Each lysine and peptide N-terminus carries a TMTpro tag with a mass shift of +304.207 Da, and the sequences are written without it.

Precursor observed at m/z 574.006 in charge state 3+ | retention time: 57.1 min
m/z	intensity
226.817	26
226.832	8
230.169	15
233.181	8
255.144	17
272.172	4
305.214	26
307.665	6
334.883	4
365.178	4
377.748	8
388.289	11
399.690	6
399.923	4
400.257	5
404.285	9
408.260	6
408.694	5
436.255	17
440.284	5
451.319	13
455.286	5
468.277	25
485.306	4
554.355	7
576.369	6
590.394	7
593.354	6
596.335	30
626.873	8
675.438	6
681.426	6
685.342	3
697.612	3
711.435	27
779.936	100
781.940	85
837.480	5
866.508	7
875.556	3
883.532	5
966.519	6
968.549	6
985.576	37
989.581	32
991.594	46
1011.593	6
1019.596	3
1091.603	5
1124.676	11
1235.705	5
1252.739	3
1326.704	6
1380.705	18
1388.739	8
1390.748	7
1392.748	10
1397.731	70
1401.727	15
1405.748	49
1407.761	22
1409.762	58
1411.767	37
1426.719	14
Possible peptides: {"YQLQEFKR": "good, 90%"}
PTMs: only the fixed ones | Calculated mass: 1718.9965 Da | Matched intensity: 16% | Bonds covered: 5 of 7 | Taxon: Bdellovibrio bacteriovorus
Assigned peaks:
226.817	26	none
226.832	8	none
230.169	15	none
233.181	8	none
255.144	17	none
272.172	4	none
305.214	26	intact tag
307.665	6	none
334.883	4	none
365.178	4	none
377.748	8	y3++
388.289	11	none
399.690	6	none
399.923	4	none
400.257	5	none
404.285	9	none
408.260	6	none
408.694	5	none
436.255	17	none
440.284	5	a1
451.319	13	none
455.286	5	none
468.277	25	b1
485.306	4	none
554.355	7	none
576.369	6	none
590.394	7	y2-NH3
593.354	6	none
596.335	30	b2
626.873	8	y7++
675.438	6	none
681.426	6	a3
685.342	3	none
697.612	3	none
711.435	27	none
779.936	100	none
781.940	85	none
837.480	5	b4
866.508	7	y4-NH3
875.556	3	none
883.532	5	y4
966.519	6	b5
968.549	6	none
985.576	37	none
989.581	32	none
991.594	46	none
1011.593	6	y5
1019.596	3	none
1091.603	5	none
1124.676	11	y6
1235.705	5	y7-NH3
1252.739	3	y7
1326.704	6	none
1380.705	18	none
1388.739	8	none
1390.748	7	none
1392.748	10	none
1397.731	70	none
1401.727	15	none
1405.748	49	none
1407.761	22	none
1409.762	58	none
1411.767	37	none
1426.719	14	none

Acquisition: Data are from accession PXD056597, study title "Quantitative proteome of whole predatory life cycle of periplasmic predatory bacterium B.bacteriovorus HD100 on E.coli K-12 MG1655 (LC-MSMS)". Organism(s): Bdellovibrio bacteriovorus HD100. Sample details: strain: HD100 and K-12 MG1655; material: cell pellet; genotype: wild type; medium: Ca/HEPES buffer. Digested with trypsin. What were the spectra measured on? Orbitrap Fusion Lumos.